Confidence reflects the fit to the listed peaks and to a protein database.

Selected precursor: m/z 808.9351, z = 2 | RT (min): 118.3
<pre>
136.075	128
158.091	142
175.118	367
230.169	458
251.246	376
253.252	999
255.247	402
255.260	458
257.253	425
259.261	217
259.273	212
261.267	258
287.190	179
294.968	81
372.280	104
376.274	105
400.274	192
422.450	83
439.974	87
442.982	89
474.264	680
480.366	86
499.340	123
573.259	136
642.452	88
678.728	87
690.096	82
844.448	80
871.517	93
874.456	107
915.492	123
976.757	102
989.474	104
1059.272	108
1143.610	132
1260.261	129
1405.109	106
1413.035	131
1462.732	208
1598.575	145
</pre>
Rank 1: (+229.16)-GLVEDTAIDGIER - 0.99
Modifications: a TMT 6/10/11-plex tag on the N-terminus
Elemental formula: C66[13C]4H118N17[15N]O25
Calculated monoisotopic mass: 1615.8620 Da
Mass error: -3.9 ppm
Intensity explained: 34%
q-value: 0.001
Fragment ions: 474.264 -> y4; 230.169 -> tag ion; 175.118 -> y1; 400.274 -> b2; 287.190 -> b1; 158.091 -> y1-NH3; 1143.610 -> b9; 499.340 -> b3; 915.492 -> b7; 874.456 -> y8; 989.474 -> y9; 372.280 -> a2; 844.448 -> b6

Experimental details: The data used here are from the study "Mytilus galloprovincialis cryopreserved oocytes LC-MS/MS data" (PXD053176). Origin (species): Mytilus galloprovincialis. Experimental condition: material: oocytes; multiplexed conditions: seawater control, DMSO 1.5 M, ethylene glycol 1.5 M, each cryoprotectant with flash freezing or monitored slow freezing; fraction: 1. Enzyme: trypsin. The measurements were made on LTQ Orbitrap Elite.